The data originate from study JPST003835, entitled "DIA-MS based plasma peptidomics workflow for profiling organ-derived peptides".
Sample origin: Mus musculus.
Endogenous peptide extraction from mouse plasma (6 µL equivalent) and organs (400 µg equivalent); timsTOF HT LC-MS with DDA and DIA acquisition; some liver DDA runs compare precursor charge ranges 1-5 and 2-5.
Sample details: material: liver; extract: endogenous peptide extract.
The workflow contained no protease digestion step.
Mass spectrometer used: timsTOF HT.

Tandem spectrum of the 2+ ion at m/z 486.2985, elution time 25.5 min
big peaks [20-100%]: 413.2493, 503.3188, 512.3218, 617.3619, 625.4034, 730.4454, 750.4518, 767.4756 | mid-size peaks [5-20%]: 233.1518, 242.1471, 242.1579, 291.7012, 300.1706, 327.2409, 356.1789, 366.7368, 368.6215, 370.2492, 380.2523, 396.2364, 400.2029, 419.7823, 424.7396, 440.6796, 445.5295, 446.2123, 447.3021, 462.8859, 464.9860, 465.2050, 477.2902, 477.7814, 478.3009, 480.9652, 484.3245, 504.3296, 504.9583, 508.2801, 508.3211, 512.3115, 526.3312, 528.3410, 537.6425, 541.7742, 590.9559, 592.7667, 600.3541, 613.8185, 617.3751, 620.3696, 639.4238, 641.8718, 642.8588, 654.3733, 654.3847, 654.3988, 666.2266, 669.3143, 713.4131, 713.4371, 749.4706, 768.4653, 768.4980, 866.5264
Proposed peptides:
1. AGILNGKLVS (prob. 99%)
Chemical formula: C43H78N12O13
Monoisotopic mass: 970.5811 Da
Precursor error: +1.4 ppm
Explained intensity: 45%
Cleavages seen: 5 of 9
Source protein: C-1-tetrahydrofolate synthase, cytoplasmic (Mthfd1, Q922D8)
Location: 4-13
Taxon: Mus musculus
Observed mass: 970.582 Da
Residues whose order the peaks leave open: A1-I3, G6-K7, V9-S10
Assignments: 242.1471 (b3+), 413.2493 (LNGK internal), 477.2902 (p-H2O++), 477.7814 (p-NH3++), 503.3188 (y5+), 617.3619 (y6+), 654.3988 (b7+), 713.4131 (y7-NH3+), 730.4454 (y7+), 749.4706 (b8-H2O+), 750.4518 (b8-NH3+), 767.4756 (b8+)